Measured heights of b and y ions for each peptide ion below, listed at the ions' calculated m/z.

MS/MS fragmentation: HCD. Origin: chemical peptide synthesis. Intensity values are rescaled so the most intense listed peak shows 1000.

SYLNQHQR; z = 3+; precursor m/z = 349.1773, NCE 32
175.119:540 = y1+
220.622:140 = y3++
251.103:70 = b2+
303.178:680 = y2+
341.673:370 = y5++
398.215:310 = y6++
440.236:840 = y3+
568.295:670 = y4+
682.338:1000 = y5+
795.422:120 = y6+

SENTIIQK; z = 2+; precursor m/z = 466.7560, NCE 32
147.113:300 = y1+
217.082:800 = b2+
275.171:380 = y2+
331.125:60 = b3+
388.255:540 = y3+
432.173:100 = b4+
501.340:250 = y4+
545.257:30 = b5+
602.387:290 = y5+
716.430:1000 = y6+
845.473:40 = y7+

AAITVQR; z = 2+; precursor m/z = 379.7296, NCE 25
143.081:170 = b2+
175.119:60 = y1+
252.150:10 = y4++
256.166:50 = b3+
303.178:80 = y2+
308.692:100 = y5++
357.213:20 = b4+
402.246:280 = y3+
503.294:1000 = y4+
616.378:450 = y5+
687.415:70 = y6+

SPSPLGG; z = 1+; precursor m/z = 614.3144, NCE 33
185.092:140 = b2+
246.145:50 = y3+
272.124:80 = b3+
343.198:1000 = y4+
369.177:70 = b4+
430.230:250 = y5+
482.261:170 = b5+
527.282:50 = y6+
539.282:90 = b6+

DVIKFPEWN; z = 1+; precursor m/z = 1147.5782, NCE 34
133.061:50 = y1+
215.103:520 = b2+
319.140:360 = y2+
328.187:410 = b3+
448.183:40 = y3+
456.282:120 = b4+
545.235:640 = y4+
603.350:1000 = b5+
692.304:380 = y5+
700.403:40 = b6+
820.399:140 = y6+
829.445:50 = b7+
933.483:30 = y7+
1015.525:40 = b8+